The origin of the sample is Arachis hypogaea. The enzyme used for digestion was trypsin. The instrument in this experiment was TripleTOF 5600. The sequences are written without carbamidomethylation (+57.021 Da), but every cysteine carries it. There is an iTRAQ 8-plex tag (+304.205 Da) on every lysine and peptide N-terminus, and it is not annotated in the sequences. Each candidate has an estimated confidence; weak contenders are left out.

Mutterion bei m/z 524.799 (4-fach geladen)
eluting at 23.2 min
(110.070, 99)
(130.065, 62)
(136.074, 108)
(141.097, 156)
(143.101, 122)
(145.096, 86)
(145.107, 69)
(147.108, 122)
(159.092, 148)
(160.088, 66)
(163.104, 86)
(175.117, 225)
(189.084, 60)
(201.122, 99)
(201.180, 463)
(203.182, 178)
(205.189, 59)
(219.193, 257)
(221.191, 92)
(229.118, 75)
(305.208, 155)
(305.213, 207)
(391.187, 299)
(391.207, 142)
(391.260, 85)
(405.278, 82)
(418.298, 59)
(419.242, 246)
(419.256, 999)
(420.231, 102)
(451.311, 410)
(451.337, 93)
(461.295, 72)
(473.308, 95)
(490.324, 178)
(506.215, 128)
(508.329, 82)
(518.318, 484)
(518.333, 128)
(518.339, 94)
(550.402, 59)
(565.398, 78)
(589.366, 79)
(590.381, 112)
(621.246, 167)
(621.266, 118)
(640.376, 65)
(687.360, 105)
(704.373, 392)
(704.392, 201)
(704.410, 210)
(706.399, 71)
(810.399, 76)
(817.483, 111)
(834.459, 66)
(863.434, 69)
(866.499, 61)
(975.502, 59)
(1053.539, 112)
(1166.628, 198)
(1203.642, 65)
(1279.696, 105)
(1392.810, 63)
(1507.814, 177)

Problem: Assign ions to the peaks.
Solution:
* 175.117 = y1
* 305.213 = tag ion
* 391.187 = y3
* 391.260 = a1
* 419.256 = b1
* 490.324 = a2
* 506.215 = y4
* 518.318 = b2
* 589.366 = b3
* 621.246 = y5
* 687.360 = b4-NH3
* 704.392 = b4
* 817.483 = b5
* 1053.539 = y6
* 1166.628 = y7
* 1279.696 = y8
* 1392.810 = y9
* 1507.814 = y10

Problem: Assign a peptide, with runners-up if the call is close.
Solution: {"NVADIIIKDDSER": "secure, 99%"}

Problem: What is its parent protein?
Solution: ACT domain-containing protein (Ahy_B03g068763, A0A445AAT5), residues 109 to 121; the same sequence is also encoded elsewhere (other genes: 1).

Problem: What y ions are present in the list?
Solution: y1, y3, y4, y5, y6, y7, y8, y9 and y10.

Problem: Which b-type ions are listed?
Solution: b1, b2, b3, b4 and b5.

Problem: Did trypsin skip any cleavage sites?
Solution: 1, on the C-terminal side of K8.